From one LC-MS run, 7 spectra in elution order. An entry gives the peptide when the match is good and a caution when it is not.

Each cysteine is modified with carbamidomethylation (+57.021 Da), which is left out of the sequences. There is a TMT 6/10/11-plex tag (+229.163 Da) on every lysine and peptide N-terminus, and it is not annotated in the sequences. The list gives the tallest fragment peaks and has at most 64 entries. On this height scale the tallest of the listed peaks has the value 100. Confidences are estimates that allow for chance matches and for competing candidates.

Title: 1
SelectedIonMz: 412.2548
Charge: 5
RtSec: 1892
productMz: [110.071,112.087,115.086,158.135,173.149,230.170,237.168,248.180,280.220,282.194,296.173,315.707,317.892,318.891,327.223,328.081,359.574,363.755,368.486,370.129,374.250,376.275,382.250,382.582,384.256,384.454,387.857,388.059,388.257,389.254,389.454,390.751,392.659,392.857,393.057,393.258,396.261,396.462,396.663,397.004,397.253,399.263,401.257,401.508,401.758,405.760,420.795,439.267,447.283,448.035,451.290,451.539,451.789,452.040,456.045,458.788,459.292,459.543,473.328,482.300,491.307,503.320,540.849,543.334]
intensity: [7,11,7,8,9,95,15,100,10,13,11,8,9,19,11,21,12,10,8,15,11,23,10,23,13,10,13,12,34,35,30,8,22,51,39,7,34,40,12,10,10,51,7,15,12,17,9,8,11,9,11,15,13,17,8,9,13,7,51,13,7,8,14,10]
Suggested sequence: KRPRPS[Phospho]PARPK
Confidence in the match: possible, 55%
Measured neutral mass: 2056.238 Da
Peak identities: 376.275 y1, 473.328 y2, 237.168 y2^2, 399.263 y5^2, 420.795 b3^2, 390.751 y5-NH3^2, 482.300 y7-H3PO4^2, 363.755 b2-NH3^2, 392.659 precursor-H3PO4^5, 112.087 imm(R-NH3), 230.170 tag ion

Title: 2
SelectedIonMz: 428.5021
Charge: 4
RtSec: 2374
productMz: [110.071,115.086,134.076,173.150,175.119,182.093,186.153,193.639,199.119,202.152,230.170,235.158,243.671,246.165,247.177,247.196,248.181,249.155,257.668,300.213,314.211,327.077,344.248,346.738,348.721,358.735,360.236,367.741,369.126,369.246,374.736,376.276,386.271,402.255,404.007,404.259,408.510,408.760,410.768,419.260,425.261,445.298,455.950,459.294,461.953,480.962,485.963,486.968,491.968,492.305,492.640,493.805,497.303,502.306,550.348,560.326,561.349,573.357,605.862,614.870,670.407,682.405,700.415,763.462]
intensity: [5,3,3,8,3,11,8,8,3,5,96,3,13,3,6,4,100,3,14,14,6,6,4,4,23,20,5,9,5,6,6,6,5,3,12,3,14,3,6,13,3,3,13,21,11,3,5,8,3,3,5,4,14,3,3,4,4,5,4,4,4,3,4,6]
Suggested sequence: no peptide assigned
Measured neutral mass: 1709.979 Da

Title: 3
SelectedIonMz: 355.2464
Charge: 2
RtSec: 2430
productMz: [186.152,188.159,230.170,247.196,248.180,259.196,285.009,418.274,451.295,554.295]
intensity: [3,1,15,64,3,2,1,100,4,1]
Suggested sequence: no reliable match
Measured neutral mass: 708.478 Da

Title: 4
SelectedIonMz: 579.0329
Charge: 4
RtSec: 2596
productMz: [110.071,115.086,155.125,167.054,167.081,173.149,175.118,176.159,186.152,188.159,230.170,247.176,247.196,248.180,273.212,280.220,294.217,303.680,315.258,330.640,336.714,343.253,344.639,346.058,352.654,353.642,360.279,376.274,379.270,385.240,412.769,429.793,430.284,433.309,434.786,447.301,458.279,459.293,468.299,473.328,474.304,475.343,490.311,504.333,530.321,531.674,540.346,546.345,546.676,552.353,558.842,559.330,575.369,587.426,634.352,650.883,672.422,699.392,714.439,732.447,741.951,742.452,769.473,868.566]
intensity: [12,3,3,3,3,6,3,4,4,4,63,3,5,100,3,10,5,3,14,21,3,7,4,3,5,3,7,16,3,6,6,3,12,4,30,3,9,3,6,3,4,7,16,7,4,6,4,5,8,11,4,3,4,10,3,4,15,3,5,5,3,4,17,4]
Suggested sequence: ISESLRT[Phospho]VNM[Oxidation]T[Phospho]WNK
Confidence in the match: unlikely, 30%
Alternatives: ISES[Phospho]LRTVNM[Oxidation]T[Phospho]WNK, unlikely, 10%; ISES[Phospho]LRT[Phospho]VNM[Oxidation]TWNK, unlikely, 10%
Measured neutral mass: 2312.102 Da
Peak identities (top candidate): 376.274 y1, 490.311 y2, 343.253 b1, 430.284 b2, 559.330 b3, 458.279 b6^2, 315.258 a1, 230.170 tag ion

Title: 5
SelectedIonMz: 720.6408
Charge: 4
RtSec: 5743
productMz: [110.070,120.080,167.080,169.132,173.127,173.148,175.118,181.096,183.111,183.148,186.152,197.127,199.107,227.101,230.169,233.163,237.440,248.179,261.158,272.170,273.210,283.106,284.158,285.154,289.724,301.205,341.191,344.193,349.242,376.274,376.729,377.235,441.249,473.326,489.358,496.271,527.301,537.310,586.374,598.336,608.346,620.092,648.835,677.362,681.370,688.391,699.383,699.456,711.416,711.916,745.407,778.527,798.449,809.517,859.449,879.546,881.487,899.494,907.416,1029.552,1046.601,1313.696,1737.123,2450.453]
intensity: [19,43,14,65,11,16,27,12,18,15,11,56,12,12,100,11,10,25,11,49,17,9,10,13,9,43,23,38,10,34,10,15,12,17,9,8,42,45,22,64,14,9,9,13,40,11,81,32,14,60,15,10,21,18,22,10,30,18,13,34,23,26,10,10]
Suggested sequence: unassigned
Measured neutral mass: 2878.534 Da

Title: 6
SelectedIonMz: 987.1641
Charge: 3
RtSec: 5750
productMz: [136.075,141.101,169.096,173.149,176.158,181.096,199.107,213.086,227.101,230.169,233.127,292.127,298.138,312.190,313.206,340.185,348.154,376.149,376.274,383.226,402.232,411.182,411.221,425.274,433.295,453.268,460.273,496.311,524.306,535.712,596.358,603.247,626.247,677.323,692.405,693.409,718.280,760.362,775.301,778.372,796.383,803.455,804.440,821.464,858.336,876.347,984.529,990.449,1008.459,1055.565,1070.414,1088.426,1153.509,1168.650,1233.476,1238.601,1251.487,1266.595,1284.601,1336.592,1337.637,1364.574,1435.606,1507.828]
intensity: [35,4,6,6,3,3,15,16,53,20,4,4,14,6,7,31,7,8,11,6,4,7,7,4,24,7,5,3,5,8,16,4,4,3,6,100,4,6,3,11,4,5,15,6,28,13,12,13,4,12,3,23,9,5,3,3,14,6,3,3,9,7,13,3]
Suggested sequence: AAPS[Phospho]PQEALVRLRET[Phospho]EEM[Oxidation]LGK
Confidence in the match: unlikely, 35%
Measured neutral mass: 2958.470 Da
Peak identities: 376.274 y1, 433.295 y2, 693.409 y4, 990.449 b7, 804.440 y5-H2O, 230.169 tag ion

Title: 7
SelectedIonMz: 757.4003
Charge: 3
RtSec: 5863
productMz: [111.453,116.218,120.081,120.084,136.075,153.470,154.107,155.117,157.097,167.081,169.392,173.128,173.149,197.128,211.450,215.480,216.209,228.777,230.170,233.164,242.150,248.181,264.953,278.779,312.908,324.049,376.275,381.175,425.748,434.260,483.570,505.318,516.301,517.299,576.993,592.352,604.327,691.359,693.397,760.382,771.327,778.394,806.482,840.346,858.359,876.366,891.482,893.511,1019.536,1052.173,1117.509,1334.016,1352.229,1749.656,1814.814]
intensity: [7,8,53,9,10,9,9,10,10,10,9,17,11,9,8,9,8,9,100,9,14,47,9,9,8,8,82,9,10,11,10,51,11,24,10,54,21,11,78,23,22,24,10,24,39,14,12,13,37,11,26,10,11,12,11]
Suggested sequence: unknown
Measured neutral mass: 2269.179 Da

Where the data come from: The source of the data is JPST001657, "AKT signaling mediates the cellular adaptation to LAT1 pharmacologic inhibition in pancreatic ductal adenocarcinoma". The sample originates from Homo sapiens. For digestion, trypsin was used. Acquisition instrument: Q Exactive.